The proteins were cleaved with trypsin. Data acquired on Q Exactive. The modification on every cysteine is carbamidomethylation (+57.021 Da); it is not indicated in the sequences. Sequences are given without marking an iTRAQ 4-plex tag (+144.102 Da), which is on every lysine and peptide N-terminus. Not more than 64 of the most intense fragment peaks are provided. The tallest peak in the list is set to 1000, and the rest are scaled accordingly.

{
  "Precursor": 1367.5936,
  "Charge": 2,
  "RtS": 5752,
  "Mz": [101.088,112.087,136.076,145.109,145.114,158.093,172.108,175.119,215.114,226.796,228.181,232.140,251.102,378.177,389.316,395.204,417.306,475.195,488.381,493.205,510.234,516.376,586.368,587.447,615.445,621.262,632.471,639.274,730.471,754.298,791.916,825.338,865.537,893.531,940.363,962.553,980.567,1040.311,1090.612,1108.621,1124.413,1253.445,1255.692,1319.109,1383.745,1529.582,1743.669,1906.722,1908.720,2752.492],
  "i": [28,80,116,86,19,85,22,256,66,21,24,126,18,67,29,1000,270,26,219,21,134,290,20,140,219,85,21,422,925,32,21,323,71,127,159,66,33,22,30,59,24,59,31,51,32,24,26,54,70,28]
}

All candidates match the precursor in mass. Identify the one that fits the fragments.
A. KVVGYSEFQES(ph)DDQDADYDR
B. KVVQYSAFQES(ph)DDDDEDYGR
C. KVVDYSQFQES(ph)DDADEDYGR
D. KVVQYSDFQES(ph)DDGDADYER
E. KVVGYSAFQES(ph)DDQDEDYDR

Option C.

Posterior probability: 99%
Assigned peaks:
y1 +R	175.119
y2 +G	232.140
y3 +Y	395.204
y4 +D	510.234
y5 +E	639.274
y6 +D	754.298
y7 +A	825.338
y8 +D	940.363
b1 +K	417.306
b2 +V	516.376
b3 +V	615.445
b4 +D	730.471
b5 +Y	893.531
b6 +S	980.567
b7 +Q	1108.621
b8 +F	1255.692
b9 +Q	1383.745
y1-NH3	158.093
y2-NH3	215.114
y3-NH3	378.177
y4-NH3	493.205
y5-H2O	621.262
y10-H3PO4	1124.413
y11-H3PO4	1253.445
y15-H3PO4	1743.669
y16-H3PO4	1906.722
b6-H2O	962.553
b7-H2O	1090.612
a2	488.381
a3	587.447
a5	865.537
int. YS	251.102
Imm-R-NH3	112.087
Imm-Y	136.076
tag ion	145.109